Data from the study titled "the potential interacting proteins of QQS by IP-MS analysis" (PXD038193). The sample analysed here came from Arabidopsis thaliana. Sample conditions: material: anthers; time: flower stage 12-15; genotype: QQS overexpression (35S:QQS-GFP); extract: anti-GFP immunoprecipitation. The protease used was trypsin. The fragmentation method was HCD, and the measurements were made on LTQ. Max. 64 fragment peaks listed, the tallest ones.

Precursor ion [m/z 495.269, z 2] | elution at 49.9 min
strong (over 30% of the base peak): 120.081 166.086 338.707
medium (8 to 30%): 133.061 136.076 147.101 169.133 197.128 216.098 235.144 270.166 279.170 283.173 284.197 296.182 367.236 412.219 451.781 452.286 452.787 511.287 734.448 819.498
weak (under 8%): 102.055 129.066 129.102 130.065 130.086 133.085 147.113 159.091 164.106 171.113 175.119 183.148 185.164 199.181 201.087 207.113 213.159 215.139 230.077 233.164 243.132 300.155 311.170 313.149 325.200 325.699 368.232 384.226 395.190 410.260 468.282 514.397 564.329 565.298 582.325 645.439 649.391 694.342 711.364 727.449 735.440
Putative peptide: TNPVVAEIF, 0.99
Modifications: none; Molecular formula: C46H72N10O14; Theoretical neutral mass: 988.5229 Da; Share of listed intensity explained: 44%; Bonds covered: 7 of 8; Protein match: Magnesium-protoporphyrin IX monomethyl ester [oxidative] cyclase, chloroplastic (CRD1, Q9M591); Location: 160-168; Precursor neutral mass: 988.523 Da; Specificity: one end was not made by the enzyme; Order taken from the database: T1-N2
Ion assignments: 120.081: Imm-F; 166.086: y1; 216.098: b2; 412.219: b4; 279.170: y2; 367.236: internal PVVA; 511.287: b5; 582.325: b6; 711.364: b7; 313.149: b3; 102.055: Imm-E; 384.226: a4; 300.155: internal VAE; 694.342: b7-NH3; 565.298: b6-NH3; 395.190: b4-NH3; 311.170: internal NPV